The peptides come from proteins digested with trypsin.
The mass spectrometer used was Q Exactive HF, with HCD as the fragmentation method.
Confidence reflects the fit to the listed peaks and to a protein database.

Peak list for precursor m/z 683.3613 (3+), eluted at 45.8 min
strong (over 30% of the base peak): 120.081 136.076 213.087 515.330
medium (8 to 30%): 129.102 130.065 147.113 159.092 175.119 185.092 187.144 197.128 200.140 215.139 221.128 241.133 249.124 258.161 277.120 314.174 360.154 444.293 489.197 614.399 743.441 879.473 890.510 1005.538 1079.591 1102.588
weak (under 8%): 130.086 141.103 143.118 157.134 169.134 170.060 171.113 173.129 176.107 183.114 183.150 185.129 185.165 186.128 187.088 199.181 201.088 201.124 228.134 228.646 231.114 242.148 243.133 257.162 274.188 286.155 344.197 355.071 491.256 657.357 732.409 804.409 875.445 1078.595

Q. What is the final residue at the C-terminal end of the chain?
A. R = arginine.

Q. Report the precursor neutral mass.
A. Taking the proton mass 1.00728 off the m/z and then multiplying by 3 gives 2047.062 Da.

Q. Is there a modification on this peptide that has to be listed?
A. No.

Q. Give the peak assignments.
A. 175.119 = y1 +R, 274.188 = y2 +V, 444.293 = y4 +GI, 515.330 = y5 +A, 614.399 = y6 +V, 743.441 = y7 +E, 890.510 = y8 +F, 1005.538 = y9 +D, 1102.588 = y10 +P, 249.124 = b2 +FT, 491.256 = b4 +LE, 804.409 = b7 +ALE, 875.445 = b8 +A, 257.162 = y2-NH3, 231.114 = b2-H2O, 344.197 = b3-H2O, 657.357 = b6-H2O, 221.128 = a2, 143.118 = internal VA-CO, 157.134 = internal AL-CO, 171.113 = internal VA, 185.092 = internal PD-CO, 185.129 = internal AL, 187.144 = internal TL-CO, 197.128 = internal TL-H2O, 201.088 = internal EA, 213.087 = internal PD, 215.139 = internal TL, 228.134 = internal VAG, 242.148 = internal AGI, 243.133 = internal LE, 277.120 = internal FE, 360.154 = internal PDF, 489.197 = internal PDFE, 120.081 = immonium F

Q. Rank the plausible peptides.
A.
1. FTLEALEAAPDFEVAGIVR [firm]

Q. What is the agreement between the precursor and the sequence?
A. Compared with the calculated m/z (683.3615), the error amounts to -0.3 ppm.

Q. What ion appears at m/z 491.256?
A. The ion at m/z 491.256 is b4, corresponding to the first 4 residues (FTLE), charge 1+.

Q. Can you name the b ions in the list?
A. b2, b4, b7 and b8.